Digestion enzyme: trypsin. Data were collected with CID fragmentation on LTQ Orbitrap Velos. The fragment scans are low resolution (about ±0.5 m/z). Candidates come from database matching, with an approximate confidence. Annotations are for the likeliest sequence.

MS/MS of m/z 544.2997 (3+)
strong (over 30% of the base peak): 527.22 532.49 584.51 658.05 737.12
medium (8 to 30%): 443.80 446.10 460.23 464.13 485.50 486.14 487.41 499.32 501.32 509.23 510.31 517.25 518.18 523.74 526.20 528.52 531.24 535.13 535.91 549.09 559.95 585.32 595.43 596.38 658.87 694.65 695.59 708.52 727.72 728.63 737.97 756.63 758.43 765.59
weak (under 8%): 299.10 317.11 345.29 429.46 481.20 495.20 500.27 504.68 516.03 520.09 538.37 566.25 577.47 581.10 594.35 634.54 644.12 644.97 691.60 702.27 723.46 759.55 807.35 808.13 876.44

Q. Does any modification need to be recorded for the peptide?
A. No, nothing to report.

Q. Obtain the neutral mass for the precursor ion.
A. Subtract 1.00728 from the m/z and multiply the result by 3: 1629.877 Da.

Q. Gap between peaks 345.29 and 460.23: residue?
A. The spacing of 114.94 matches aspartate (D), whose residue mass is 115.03.

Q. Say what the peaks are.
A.
299.10: b4-H2O
317.11: b4
345.29: y3
443.80: y9²⁺
446.10: b5-H2O
460.23: y4
464.13: b5
517.25: b6-H2O
531.24: y5
535.13: b6
549.09: y11²⁺
584.51: y12²⁺
658.05: y13²⁺
708.52: y14²⁺
737.12: y15²⁺
758.43: y8
765.59: y16²⁺

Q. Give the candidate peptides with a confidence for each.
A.
- TGGTFAPLKGGLADVAR (confident, 99%)

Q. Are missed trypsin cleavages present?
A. Cleavage was missed after K9, for a total of 1.

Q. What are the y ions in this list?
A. y3, y4, y5, y8, y9, y11, y12, y13, y14, y15 and y16.

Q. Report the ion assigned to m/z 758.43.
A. It is y8 at m/z 758.43: the last 8 residues (GGLADVAR), charge 1+.

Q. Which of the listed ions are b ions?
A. b4, b5 and b6.